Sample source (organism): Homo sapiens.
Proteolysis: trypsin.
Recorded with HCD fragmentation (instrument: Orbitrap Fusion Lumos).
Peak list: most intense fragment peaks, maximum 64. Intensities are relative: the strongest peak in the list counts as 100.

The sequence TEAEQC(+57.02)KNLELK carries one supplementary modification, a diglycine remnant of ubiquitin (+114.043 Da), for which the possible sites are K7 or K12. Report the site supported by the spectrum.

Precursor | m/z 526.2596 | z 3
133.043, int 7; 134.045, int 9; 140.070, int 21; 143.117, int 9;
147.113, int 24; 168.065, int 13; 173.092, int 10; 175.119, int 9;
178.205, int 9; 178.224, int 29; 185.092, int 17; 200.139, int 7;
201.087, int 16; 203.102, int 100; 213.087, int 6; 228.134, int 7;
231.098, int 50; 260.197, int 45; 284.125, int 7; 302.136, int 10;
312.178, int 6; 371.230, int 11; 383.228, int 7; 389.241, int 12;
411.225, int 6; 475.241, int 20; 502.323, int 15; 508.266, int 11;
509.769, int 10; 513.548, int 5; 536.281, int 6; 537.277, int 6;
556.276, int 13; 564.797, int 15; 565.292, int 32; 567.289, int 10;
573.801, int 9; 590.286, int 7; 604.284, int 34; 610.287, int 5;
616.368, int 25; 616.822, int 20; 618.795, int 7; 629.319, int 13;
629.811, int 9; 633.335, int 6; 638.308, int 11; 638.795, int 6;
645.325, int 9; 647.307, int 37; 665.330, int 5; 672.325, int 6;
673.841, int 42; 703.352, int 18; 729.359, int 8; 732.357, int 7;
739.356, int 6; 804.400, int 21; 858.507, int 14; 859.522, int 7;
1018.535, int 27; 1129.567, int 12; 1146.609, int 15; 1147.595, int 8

Modification at K7 explains y1 at 147.113, y2 at 260.197 and y4 at 502.323; modification at K12 does not. The site turns out to be K7: TEAEQC(+57.02)K(+114.04)NLELK.

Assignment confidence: 0.99
Ion assignments: y1 (147.113) | y2 (260.197) | y3 (389.241) | y4 (502.323) | y5 (616.368) | y6 (858.507) | y7 (1018.535) | y7++ (509.769) | y8++ (573.801) | y10++ (673.841) | b2 (231.098) | b3 (302.136) | y3-H2O (371.230) | y8-NH3 (1129.567) | y8-H2O++ (564.797) | y8-NH3++ (565.292) | y9-H2O++ (629.319) | y9-NH3++ (629.811) | y10-NH3++ (665.330) | y11-H2O++ (729.359) | b2-H2O (213.087) | b3-H2O (284.125) | a2 (203.102) | internal EA-CO (173.092) | internal NL-CO (200.139) | internal EA (201.087) | internal NL (228.134) | C(cam) immonium (133.043)